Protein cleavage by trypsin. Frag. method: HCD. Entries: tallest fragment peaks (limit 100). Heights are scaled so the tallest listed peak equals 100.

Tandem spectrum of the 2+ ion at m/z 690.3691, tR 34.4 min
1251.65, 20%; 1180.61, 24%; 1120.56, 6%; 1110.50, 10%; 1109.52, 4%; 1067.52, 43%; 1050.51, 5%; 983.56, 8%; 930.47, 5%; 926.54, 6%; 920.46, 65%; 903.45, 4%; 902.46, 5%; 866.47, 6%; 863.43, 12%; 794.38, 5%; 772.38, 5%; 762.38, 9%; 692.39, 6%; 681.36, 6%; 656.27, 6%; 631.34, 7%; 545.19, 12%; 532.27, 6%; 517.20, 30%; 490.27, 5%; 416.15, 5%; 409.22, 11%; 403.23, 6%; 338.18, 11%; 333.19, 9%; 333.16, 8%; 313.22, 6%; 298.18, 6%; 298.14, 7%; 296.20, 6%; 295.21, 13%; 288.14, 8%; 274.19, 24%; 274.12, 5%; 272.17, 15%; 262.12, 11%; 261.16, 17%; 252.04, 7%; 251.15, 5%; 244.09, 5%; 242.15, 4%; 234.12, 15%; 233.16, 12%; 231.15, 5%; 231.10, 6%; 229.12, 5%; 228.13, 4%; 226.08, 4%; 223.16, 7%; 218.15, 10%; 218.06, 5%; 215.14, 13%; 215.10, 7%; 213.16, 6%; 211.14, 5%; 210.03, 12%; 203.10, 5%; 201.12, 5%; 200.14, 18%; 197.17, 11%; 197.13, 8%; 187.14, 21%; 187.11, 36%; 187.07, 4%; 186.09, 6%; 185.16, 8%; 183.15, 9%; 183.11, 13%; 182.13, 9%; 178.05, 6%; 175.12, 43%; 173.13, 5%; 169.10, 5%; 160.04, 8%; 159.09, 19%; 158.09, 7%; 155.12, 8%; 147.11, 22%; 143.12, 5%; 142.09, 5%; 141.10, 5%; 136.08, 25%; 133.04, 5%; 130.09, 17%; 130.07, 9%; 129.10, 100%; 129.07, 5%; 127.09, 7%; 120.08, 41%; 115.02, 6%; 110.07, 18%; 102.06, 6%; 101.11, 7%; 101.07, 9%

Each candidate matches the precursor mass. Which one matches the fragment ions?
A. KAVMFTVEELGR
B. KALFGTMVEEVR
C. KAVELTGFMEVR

B
b and y ion matches: 4 for A, 13 for B and 6 for C.

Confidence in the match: 99%
Assigned peaks: {"a1": 101.11, "imm E": 102.06, "imm F": 120.08, "y1-NH3": 158.09, "y1": 175.12, "b2-H2O": 182.13, "b2-NH3": 183.11, "b2": 200.14, "y2": 274.19, "b3-H2O": 295.21, "b3-NH3": 296.20, "b3": 313.22, "y3": 403.23, "y4": 532.27, "y5": 631.34, "precursor-H2O++": 681.36, "y6": 762.38, "y7": 863.43, "y8": 920.46, "y9-NH3": 1050.51, "y9": 1067.52, "y10": 1180.61, "y11": 1251.65}